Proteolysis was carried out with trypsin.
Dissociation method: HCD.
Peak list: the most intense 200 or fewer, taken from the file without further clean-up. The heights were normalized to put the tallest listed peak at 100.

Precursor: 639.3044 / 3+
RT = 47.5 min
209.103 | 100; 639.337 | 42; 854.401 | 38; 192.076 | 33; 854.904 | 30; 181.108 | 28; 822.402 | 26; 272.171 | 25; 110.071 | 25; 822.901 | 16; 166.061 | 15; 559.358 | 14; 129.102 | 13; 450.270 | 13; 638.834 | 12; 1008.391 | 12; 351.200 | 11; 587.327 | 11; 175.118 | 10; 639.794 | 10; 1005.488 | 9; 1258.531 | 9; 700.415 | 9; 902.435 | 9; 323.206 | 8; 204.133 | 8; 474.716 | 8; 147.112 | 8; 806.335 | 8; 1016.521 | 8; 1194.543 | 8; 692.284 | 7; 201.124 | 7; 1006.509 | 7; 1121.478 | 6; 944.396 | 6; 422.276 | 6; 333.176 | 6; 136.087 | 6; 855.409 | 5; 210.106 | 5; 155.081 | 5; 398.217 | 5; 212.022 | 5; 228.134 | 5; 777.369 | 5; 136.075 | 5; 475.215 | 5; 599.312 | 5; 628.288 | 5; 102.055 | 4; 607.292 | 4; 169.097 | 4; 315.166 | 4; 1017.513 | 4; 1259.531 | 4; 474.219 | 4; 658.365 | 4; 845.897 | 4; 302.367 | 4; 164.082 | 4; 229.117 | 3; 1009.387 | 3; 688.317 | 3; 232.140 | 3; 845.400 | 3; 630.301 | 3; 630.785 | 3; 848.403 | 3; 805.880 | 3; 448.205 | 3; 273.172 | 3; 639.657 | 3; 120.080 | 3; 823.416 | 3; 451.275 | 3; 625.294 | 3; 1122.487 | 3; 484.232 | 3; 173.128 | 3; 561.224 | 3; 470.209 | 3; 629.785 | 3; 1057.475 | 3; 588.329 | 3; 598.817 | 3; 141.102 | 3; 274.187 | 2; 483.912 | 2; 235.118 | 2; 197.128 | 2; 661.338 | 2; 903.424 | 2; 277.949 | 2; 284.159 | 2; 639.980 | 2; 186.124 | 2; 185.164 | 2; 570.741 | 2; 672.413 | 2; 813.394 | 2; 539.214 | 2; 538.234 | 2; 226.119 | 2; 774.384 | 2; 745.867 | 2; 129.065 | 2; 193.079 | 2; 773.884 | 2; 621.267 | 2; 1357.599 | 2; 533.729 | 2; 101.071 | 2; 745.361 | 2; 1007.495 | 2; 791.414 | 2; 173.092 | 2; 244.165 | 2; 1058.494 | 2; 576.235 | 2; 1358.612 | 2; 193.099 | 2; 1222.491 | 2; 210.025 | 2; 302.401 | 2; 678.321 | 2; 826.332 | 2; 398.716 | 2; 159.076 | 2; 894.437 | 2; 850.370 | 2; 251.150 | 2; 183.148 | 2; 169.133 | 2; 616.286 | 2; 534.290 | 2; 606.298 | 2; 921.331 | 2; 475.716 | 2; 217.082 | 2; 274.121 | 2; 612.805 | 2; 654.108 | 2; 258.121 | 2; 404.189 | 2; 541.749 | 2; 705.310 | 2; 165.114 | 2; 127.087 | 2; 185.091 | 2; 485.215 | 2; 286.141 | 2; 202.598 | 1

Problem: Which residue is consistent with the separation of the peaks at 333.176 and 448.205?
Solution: The observed gap, 115.029, agrees with the residue mass of aspartate (D), 115.027.

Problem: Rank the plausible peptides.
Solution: AHPGPVVHISDNPM[Oxidation]DEGK (confidence 99%)

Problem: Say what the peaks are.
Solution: [(102.06, "E immonium"), (110.07, "H immonium"), (127.09, "int(PG-CO)"), (129.10, "y1-H2O"), (147.11, "y1"), (155.08, "int(PG)"), (169.13, "int(PV-CO)"), (173.13, "int(IS-CO)"), (181.11, "a2"), (186.12, "y2-H2O"), (197.13, "int(PV)"), (201.12, "int(IS)"), (204.13, "y2"), (209.10, "b2"), (210.11, "b2+i"), (235.12, "int(HP)"), (251.15, "int(HI)"), (315.17, "y3-H2O"), (333.18, "y3"), (351.20, "int(PGPV)"), (398.22, "b8^2"), (398.72, "b8^2+i"), (448.21, "y4"), (450.27, "int(PGPVV)"), (451.28, "int(PGPVV)+i"), (587.33, "int(PGPVVH)"), (588.33, "int(PGPVVH)+i"), (612.81, "b12^2"), (621.27, "y11-NH3^2"), (628.29, "y6-CH4SO"), (658.37, "b7"), (661.34, "b13^2"), (692.28, "y6"), (745.36, "y14-CH4SO^2"), (745.87, "y14-CH4SO^2+i"), (773.88, "y15-CH4SO^2"), (774.38, "y15-CH4SO^2+i"), (777.37, "y14^2"), (805.88, "y15^2"), (806.34, "y7"), (822.40, "y16-CH4SO^2"), (822.90, "y16-CH4SO^2+i"), (823.42, "y16-CH4SO^2+2i"), (845.40, "y16-H2O^2"), (845.90, "y16-H2O^2+i"), (854.40, "y16^2"), (854.90, "y16^2+i"), (855.41, "y16^2+2i"), (944.40, "y9-CH4SO"), (1008.39, "y9"), (1009.39, "y9+i"), (1057.48, "y10-CH4SO"), (1058.49, "y10-CH4SO+i"), (1121.48, "y10"), (1122.49, "y10+i"), (1194.54, "y11-CH4SO"), (1258.53, "y11"), (1259.53, "y11+i"), (1357.60, "y12"), (1358.61, "y12+i")]

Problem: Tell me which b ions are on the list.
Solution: b2, b7, b8, b12 and b13.